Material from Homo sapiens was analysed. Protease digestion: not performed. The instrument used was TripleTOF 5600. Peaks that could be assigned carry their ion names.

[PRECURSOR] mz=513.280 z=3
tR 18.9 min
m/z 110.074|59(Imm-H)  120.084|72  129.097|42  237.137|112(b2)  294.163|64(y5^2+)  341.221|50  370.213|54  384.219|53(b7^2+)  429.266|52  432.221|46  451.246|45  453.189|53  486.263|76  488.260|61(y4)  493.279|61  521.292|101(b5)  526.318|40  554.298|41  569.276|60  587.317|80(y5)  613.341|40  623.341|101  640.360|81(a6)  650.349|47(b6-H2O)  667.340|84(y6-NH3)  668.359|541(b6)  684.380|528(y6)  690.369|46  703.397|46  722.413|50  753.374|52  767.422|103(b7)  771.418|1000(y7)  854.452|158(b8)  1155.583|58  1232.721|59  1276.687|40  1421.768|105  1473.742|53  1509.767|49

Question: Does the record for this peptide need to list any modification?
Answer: The answer is no.

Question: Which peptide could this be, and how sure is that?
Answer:
1) VHGINFVSPVRNQA | 99%

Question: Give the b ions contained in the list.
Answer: b2, b5, b6, b7 and b8.

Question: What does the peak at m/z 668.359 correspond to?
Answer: The ion b6 accounts for m/z 668.359: the first 6 residues (VHGINF), charge 1+.

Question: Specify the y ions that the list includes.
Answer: y4, y5, y6 and y7.

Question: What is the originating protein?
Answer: Dipeptidyl peptidase 1 (CTSC, P53634), residues 240 to 253.